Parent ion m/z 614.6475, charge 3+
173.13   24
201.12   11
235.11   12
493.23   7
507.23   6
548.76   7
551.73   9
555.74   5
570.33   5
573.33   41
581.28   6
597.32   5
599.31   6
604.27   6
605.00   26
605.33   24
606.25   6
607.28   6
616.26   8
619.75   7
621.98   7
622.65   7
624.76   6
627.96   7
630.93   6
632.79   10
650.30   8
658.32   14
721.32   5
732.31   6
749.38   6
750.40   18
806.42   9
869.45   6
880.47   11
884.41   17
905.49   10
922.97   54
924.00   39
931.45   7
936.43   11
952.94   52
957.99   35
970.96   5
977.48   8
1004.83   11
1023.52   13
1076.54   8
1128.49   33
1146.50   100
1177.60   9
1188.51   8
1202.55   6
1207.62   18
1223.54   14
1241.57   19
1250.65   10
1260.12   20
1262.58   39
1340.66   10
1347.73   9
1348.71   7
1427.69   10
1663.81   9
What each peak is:
650.30	y(6)
749.38	y(7) +V
977.48	y(9) +DL
1076.54	y(10) +V
1177.60	y(11) +T
1340.66	y(12) +Y
1427.69	y(13) +S
201.12	b(2) +SI
869.45	y(16)-17^2
173.13	a(2)
Candidate peptides:
1. SILTSYTVDLVDSETAK - 90%
Mods: none | Share of listed intensity explained: 11% | Bond coverage: 8 of 16 | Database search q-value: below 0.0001 | Residues the ladder does not order: S1-I2, L3-T4, D9-L10, D12-K17

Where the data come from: Material from Cuniculiplasma divulgatum was analysed. Sample conditions: strain: S5 (JCM 30642T); material: cells; medium: modified DSMZ medium 88. Proteins were proteolysed with trypsin.